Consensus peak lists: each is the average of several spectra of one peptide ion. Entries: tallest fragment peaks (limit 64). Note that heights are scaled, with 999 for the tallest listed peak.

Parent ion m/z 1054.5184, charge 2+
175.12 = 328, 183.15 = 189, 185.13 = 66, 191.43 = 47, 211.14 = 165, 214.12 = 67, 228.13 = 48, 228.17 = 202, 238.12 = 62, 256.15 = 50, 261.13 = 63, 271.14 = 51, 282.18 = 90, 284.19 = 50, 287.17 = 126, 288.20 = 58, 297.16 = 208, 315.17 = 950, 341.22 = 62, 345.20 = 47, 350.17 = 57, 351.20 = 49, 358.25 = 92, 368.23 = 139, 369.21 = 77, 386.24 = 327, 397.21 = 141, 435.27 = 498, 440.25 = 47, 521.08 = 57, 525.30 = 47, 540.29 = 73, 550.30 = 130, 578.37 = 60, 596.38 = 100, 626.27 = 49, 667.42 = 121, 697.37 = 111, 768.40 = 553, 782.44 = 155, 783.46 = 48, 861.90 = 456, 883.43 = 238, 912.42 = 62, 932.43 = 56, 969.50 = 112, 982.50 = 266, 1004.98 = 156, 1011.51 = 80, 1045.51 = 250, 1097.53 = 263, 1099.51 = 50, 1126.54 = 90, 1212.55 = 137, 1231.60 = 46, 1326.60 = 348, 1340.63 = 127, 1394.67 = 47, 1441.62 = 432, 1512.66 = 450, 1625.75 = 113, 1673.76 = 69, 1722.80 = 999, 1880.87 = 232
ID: VKGTPLADNDDVDAFDFIR
ID confidence: 0.99
Elemental formula: C93H142N24O32 | Monoisotopic mass: 2107.0222 Da | Intensity explained: 77% | Protein match: Biotin synthase (bioB, P12996) | Protein positions: 227-245 | Residues the ladder does not order: none
Annotation: 1722.80 -> y15; 768.40 -> y6; 435.27 -> y3; 861.90 -> y15++; 1512.66 -> y13; 1441.62 -> y12; 1326.60 -> y11; 175.12 -> y1; 386.24 -> b4; 982.50 -> y8; 1097.53 -> y9; 1045.51 -> prec-H2O++; 883.43 -> y7; 1880.87 -> y17; 228.17 -> b2; 211.14 -> b2-NH3; 1004.98 -> y18++; 782.44 -> b8; 397.21 -> internal-PLAD; 368.23 -> b4-H2O; 1212.55 -> y10; 550.30 -> y4; 1340.63 -> b13; 287.17 -> internal-KGT; 667.42 -> b7; 1625.75 -> y14; 697.37 -> y5; 596.38 -> b6; 358.25 -> a4; 282.18 -> internal-PLA; 1126.54 -> b11; 1011.51 -> b10; 369.21 -> b4-NH3; 1673.76 -> b16; 185.13 -> internal-LA; 912.42 -> y16++; 578.37 -> b6-H2O; 288.20 -> y2; 932.43 -> y17-NH3++; 626.27 -> internal-PLADND; 783.46 -> b8 13C

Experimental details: Sample origin: Escherichia coli. The technique used to fragment the peptides was HCD.